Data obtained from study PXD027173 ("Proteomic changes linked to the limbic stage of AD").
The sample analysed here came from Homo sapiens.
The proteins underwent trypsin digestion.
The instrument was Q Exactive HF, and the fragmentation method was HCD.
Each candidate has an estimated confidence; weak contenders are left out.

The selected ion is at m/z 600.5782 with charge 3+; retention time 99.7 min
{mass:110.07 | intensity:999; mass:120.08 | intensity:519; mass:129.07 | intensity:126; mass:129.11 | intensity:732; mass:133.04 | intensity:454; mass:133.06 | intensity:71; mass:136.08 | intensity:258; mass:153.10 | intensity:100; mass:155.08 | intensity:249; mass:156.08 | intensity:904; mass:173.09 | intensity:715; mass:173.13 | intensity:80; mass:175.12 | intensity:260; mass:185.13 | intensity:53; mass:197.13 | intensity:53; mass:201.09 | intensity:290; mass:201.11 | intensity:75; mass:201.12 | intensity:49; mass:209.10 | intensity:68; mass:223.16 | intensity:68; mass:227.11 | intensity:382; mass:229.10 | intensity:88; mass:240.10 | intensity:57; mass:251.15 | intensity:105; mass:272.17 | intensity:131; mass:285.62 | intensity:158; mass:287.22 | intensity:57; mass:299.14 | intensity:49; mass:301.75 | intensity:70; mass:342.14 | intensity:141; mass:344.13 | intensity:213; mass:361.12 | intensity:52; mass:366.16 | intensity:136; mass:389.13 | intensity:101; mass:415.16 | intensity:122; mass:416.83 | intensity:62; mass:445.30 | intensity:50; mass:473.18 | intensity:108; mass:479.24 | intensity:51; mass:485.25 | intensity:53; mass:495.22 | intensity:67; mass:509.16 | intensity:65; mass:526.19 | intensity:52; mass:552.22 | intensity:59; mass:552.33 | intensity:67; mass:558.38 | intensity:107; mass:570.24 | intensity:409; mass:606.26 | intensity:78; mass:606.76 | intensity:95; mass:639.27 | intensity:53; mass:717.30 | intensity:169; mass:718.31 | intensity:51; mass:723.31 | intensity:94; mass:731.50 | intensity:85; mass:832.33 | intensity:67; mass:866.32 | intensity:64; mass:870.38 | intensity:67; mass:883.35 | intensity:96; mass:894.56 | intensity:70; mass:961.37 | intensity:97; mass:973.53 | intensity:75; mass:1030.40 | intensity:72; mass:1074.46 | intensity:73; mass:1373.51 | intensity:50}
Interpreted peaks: immonium H at 110.07; immonium F at 120.08; immonium C(cam) at 133.04; y1 at 156.08; a2 at 173.09; b2 at 201.09; int(PM-CO) at 201.11; y2-H2O at 209.10; int(HL-CO) at 223.16; y2 at 227.11; int(PM) at 229.10; int(HL) at 251.15; y5^2+ at 285.62; y3 at 342.14; int(PMD) at 344.13; b3 at 361.12; int(PMH) at 366.16; int(C(+57.02)PM) at 389.13; int(PMDA) at 415.16; y4 at 473.18; int(PMHL) at 479.24; int(HLED) at 495.22; int(C(+57.02)PMH) at 526.19; y5-H2O at 552.22; y5 at 570.24; y10^2+ at 606.26; y10^2+ isotope at 606.76; y6 at 717.30; int(PMHLED) at 723.31; y7 at 832.33; y8 at 961.37; y9 at 1074.46
Suggested sequence: AEC(+57.02)PMHLEDFPMDAH
ID confidence: 0.99
Close rivals: none close
Modified residues: carbamidomethylation on C3
Molecular formula: C76H110N20O25S3
Theoretical neutral mass: 1798.7113 Da
Precursor error: +0.8 ppm
Share of listed intensity explained: 67%
Bond coverage: 12 of 14
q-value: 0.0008
Measured neutral mass: 1798.713 Da
Termini: one end was not made by the enzyme
Order not fixed by the main ion series: A1-E2, P4-M5